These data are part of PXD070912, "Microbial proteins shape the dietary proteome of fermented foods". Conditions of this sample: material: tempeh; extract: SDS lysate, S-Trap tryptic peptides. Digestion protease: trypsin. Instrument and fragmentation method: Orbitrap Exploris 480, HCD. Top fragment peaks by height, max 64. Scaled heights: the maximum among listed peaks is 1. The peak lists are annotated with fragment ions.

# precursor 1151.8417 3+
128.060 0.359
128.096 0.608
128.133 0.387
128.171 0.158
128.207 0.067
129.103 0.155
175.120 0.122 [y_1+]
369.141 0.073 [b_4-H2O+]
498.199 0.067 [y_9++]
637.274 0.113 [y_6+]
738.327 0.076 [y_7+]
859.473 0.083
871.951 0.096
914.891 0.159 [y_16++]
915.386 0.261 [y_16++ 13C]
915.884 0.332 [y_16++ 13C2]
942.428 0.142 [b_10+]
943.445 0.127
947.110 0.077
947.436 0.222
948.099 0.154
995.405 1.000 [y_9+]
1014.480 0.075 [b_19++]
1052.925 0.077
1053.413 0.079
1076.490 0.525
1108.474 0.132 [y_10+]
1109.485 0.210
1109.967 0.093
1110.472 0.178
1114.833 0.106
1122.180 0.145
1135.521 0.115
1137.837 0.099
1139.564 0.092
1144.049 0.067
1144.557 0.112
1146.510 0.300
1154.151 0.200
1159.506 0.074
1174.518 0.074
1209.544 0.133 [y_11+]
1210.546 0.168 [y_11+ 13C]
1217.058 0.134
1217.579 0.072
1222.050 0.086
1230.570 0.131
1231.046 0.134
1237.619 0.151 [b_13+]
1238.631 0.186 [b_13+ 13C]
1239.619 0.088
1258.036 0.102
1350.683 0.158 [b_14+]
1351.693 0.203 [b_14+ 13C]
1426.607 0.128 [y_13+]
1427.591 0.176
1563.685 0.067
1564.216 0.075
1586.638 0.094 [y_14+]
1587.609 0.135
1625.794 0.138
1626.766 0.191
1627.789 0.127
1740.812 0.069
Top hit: (+42.01)-ADTGGGDAVRPVVIC(+57.02)DNKC(+57.02)GC(+57.02)TLPC(+57.02)TGGSTC(+57.02)R
Reliability: 90%
Other possibilities: none in contention
Modifications: acetylation on the N-terminus, carbamidomethylation on C15, carbamidomethylation on C19, carbamidomethylation on C21, carbamidomethylation on C25 and carbamidomethylation on C31 | Elemental formula: C135H225N45O51S5 | Monoisotopic mass: 3452.5000 Da | Mass error: +1.0 ppm | Cleavages seen: 12 of 31 | Measured neutral mass: 3452.503 Da | Order not shown by the fragments: A1-R10, P11-V13, C15-D16, N17-K18, G20-C21, P24-C25, G27-C31